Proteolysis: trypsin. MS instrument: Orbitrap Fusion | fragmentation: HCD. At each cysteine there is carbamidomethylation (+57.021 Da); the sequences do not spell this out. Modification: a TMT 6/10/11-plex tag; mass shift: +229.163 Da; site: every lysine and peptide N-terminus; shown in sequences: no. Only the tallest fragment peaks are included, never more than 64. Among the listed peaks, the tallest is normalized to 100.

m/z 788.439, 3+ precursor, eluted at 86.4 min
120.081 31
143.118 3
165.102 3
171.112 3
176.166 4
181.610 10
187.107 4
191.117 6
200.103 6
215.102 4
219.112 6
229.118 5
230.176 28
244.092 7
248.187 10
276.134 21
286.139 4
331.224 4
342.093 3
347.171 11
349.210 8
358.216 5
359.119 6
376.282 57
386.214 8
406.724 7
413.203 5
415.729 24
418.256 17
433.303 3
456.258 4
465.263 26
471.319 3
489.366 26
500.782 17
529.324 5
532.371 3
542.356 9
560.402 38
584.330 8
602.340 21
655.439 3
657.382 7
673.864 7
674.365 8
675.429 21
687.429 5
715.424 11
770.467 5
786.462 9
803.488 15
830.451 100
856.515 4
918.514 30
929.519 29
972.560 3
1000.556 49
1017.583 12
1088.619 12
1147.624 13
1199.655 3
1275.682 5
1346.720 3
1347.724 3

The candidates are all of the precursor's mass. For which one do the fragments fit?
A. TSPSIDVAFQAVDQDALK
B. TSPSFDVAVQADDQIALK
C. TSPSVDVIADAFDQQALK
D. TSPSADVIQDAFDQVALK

TSPSIDVAFQAVDQDALK, option A. Per candidate, the matched b and y ions number 18 for A, 6 for B, 6 for C and 7 for D.

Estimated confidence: very high, 99%
Ion assignments: 376.282 is y1, 489.366 is y2, 560.402 is y3, 675.429 is y4, 803.488 is y5, 918.514 is y6, 1017.583 is y7, 1088.619 is y8, 331.224 is b1, 418.256 is b2, 602.340 is b4, 715.424 is b5, 830.451 is b6, 929.519 is b7, 1000.556 is b8, 1147.624 is b9, 1275.682 is b10, 1346.720 is b11, 786.462 is y5-17, 500.782 is y7-17^2, 1199.655 is y9-17, 673.864 is y10-17^2, 584.330 is b4-18, 687.429 is a5, 972.560 is a8, 143.118 is VA-28 internal, 171.112 is VA internal, 187.107 is DV-28 internal, 191.117 is AF-28 internal, 200.103 is QA internal, 215.102 is DV internal, 219.112 is AF internal, 229.118 is ID internal, 244.092 is DQ internal, 276.134 is FQ internal, 286.139 is DVA internal, 347.171 is AFQ internal, 359.119 is DQD internal, 413.203 is PSID internal, 120.081 is immonium F, 674.365 is y10-17^2 iso1, 1347.724 is b11 iso1